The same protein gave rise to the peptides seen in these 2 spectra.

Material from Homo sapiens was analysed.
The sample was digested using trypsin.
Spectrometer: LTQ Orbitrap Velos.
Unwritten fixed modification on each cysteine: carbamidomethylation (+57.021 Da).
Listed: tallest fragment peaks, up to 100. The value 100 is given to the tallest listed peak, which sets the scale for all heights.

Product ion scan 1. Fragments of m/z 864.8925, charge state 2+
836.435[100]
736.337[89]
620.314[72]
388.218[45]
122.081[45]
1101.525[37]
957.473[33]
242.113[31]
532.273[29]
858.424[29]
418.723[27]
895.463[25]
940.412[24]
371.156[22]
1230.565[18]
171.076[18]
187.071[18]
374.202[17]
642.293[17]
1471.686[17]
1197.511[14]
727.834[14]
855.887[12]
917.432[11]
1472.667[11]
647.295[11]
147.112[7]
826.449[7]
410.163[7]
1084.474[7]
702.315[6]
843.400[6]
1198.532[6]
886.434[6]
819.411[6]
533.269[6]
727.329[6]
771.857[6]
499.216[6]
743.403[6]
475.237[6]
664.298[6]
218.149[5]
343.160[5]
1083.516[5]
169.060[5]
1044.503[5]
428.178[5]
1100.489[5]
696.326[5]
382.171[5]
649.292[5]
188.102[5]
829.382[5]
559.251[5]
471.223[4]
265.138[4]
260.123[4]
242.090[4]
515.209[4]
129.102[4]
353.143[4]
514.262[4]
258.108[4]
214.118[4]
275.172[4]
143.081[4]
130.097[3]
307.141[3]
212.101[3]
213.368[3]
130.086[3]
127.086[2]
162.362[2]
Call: EGAP[Oxidation]GAEGSPGRDGSP[Oxidation]GAK (0.90)
Labelled peaks:
- y(1)-H2O, 129.10
- y(1)-NH3, 130.09
- internal P[Oxidation]G-CO, 143.08
- y(1), 147.11
- b(2)-H2O, 169.06
- internal P[Oxidation]G, 171.08
- b(2), 187.07
- y(2), 218.15
- internal GAP[Oxidation], 242.11
- b(3), 258.11
- y(3), 275.17
- a(4), 343.16
- b(4)-H2O, 353.14
- b(4), 371.16
- y(4), 388.22
- b(5)-H2O, 410.16
- b(5), 428.18
- b(6), 499.22
- y(6)-H2O, 514.26
- internal P[Oxidation]GAEGS, 515.21
- y(6), 532.27
- y(14)-H2O++, 642.29
- y(7), 647.30
- y(16)-H2O++, 727.33
- y(16)-NH3++, 727.83
- y(16)++, 736.34
- y(17)++, 771.86
- y(9)-NH3, 843.40
- prec-H2O++, 855.89
- y(10), 957.47
- y(11), 1044.50
- y(12)-H2O, 1083.52
- y(12), 1101.53
- b(13), 1197.51
- y(13), 1230.57
- y(16), 1471.69

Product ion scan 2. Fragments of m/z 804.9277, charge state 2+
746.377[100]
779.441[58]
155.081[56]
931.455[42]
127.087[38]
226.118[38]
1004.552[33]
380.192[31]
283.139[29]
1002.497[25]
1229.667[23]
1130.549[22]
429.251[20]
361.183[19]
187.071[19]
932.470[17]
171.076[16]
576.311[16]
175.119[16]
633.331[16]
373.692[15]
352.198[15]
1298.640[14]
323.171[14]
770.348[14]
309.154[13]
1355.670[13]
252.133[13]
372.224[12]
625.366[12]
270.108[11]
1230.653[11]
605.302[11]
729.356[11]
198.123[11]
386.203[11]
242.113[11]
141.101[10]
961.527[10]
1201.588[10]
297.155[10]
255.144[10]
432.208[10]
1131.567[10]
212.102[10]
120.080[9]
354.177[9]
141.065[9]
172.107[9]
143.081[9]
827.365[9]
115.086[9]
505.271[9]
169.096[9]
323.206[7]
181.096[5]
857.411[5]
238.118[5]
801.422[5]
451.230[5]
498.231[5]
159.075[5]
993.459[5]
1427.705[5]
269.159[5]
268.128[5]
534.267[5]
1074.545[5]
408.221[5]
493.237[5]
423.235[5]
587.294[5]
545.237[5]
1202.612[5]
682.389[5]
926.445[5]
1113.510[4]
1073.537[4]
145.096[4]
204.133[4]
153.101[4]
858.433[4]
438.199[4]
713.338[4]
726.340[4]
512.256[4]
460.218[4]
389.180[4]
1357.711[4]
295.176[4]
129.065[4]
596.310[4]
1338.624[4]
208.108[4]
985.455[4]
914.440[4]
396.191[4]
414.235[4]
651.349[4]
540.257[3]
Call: GPPGAPGAPGAPGPVGPAGK (0.99)
Labelled peaks:
- a(2), 127.09
- b(2), 155.08
- y(2), 204.13
- internal PGA, 226.12
- b(3), 252.13
- internal GAPG, 283.14
- internal APGA, 297.16
- b(4), 309.15
- internal PPGA, 323.17
- a(5), 352.20
- y(4), 372.22
- b(5), 380.19
- internal PGPVG, 408.22
- y(5), 429.25
- internal PGAPGA, 451.23
- b(7), 534.27
- b(8)-H2O, 587.29
- b(8), 605.30
- y(7), 625.37
- y(8), 682.39
- y(9), 779.44
- y(12), 1004.55
- y(15), 1229.67
- y(17), 1357.71

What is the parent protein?
Collagen alpha-1(I) chain (COL1A1, P02452).

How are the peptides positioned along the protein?
EGAPGAEGSPGRDGSPGAK (1015-1033), GPPGAPGAPGAPGPVGPAGK (1043-1062).

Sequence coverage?
Coverage: 39 of 1464 residues, 3%.